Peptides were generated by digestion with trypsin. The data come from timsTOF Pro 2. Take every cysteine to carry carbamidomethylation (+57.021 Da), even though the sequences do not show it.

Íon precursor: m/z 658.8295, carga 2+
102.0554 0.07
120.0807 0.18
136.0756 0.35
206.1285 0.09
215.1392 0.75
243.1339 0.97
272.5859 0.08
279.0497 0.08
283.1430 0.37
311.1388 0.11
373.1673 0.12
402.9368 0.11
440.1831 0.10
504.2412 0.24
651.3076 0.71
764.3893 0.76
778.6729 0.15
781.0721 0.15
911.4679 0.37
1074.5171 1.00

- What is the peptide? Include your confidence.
  IEYFIFNNEK [confident]

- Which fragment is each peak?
  504.2412: y4 | 651.3076: y5 | 764.3893: y6 | 911.4679: y7 | 1074.5171: y8 | 243.1339: b2 | 373.1673: y3-NH3 | 215.1392: a2 | 283.1430: internal YF-CO | 311.1388: internal YF | 440.1831: internal EYF | 102.0554: imm. E | 120.0807: imm. F | 136.0756: imm. Y

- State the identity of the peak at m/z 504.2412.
  That's y4 at m/z 504.2412, in other words the last 4 residues (NNEK), charge 1+.

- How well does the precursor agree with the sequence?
  Error in ppm: -0.3 (calculated m/z 658.8297).

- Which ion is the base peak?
  The ion at m/z 1074.5171 is y8, corresponding to the last 8 residues (YFIFNNEK), charge 1+.

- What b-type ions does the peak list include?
  b2.